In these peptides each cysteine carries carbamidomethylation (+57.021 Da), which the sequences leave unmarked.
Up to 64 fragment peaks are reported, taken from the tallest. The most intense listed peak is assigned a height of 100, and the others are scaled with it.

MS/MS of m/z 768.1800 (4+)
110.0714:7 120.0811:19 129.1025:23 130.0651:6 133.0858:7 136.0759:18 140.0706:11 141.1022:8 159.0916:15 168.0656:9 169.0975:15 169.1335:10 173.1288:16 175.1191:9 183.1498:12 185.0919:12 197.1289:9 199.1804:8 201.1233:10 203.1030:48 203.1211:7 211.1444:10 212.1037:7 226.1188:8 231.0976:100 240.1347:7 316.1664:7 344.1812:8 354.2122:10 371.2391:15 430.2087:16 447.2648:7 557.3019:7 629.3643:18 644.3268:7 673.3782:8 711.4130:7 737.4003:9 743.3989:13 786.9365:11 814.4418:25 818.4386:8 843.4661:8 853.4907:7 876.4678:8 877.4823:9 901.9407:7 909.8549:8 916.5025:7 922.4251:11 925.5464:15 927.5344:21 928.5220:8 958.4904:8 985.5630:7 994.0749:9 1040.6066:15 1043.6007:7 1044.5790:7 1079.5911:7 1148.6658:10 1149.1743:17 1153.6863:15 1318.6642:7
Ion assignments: imm. H (110.0714); imm. F (120.0811); y1-H2O (129.1025); internal-PA-CO (141.1022); internal-PA (169.0975); internal-LP-CO (183.1498); internal-PS (185.0919); a2 (203.1030); internal-LP (211.1444); internal-NP (212.1037); internal-PQ (226.1188); b2 (231.0976); internal-PAF (316.1664); b3 (344.1812); internal-PQK (354.2122); y5 (629.3643); y6 (743.3989); y7 (814.4418); y23³⁺ (853.4907); y17²⁺ (925.5464); y8 (927.5344); y18-NH3²⁺ (985.5630); y18²⁺ (994.0749); y9 (1040.6066); y19²⁺ (1043.6007); y21²⁺ (1148.6658); y21²⁺ isotope (1149.1743); y10 (1153.6863)
Proposed sequence: TELPAFN(deam)PIVHPSAITQVLLLANPQKEK
Confidence: 80%
Runners-up: TELPAFNPIVHPSAITQVLLLANPQKEK picked at isotope +1 (10%)
Either deamidation, or the instrument picked a heavier isotope.
Protein match: ADP-ribosylation factor-binding protein GGA1 (GGA1, Q9UJY5); Organism: Homo sapiens

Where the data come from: Source species: Homo sapiens. Precursors were fragmented using HCD.